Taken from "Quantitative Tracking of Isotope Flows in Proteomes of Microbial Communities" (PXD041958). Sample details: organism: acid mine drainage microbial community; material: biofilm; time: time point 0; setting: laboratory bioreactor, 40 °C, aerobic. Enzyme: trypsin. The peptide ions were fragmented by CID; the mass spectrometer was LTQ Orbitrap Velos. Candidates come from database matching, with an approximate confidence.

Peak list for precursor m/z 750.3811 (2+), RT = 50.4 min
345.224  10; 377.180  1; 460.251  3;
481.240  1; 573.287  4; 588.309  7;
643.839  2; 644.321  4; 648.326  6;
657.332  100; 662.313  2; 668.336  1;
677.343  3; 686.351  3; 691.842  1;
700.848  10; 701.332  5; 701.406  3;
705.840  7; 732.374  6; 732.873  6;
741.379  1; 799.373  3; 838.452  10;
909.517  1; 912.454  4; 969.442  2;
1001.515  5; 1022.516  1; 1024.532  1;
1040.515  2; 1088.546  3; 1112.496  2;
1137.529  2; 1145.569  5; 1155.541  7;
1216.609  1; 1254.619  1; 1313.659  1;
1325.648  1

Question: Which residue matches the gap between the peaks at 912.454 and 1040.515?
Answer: It works out to 128.061, which fits glutamine (Q) (residue mass 128.059).

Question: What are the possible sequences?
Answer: {"VSPAGSYHIQDVAR": 0.99}

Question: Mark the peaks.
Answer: 657.332 [y12++]; 838.452 [y7]; 345.224 [y3]; 700.848 [y13++]; 588.309 [y5]; 1155.541 [b11]; 648.326 [y12-H2O++]; 1001.515 [y8]; 1145.569 [y10]; 573.287 [y10++]; 912.454 [b9]; 799.373 [b8]; 1088.546 [y9]; 460.251 [y4]; 662.313 [b7]; 1137.529 [b11-H2O]; 1040.515 [b10]; 691.842 [y13-H2O++]; 1313.659 [y12]; 741.379 [precursor-H2O++]; 1216.609 [y11]; 1325.648 [b13]; 481.240 [b6-H2O]; 1254.619 [b12]